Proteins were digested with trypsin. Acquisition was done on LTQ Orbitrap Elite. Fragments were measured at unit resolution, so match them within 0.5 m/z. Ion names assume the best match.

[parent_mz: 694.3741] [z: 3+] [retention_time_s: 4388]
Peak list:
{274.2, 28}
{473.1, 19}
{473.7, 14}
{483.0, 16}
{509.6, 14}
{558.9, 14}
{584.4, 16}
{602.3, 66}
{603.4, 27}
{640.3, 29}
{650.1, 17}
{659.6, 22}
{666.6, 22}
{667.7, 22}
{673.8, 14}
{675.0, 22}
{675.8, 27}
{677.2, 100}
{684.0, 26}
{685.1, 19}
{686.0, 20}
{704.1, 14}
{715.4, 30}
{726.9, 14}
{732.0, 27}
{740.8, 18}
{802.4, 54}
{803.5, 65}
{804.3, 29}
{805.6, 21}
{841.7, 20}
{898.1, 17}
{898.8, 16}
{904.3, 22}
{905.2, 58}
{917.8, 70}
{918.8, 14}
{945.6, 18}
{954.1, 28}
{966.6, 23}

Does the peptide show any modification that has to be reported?
None to report.

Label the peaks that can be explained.
274.2 y2
602.3 y5
715.4 y6
802.4 y7
726.9 y12++
841.7 y15++
898.1 y16++
558.9 b11++
640.3 b12++
684.0 b13++
904.3 b17++
954.1 b18++
675.0 b13-H2O++
603.4 y5 M+1

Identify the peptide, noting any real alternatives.
TGQIGDGKIFVYSIEQAVR (99%)

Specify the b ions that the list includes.
b11, b12, b13, b17 and b18.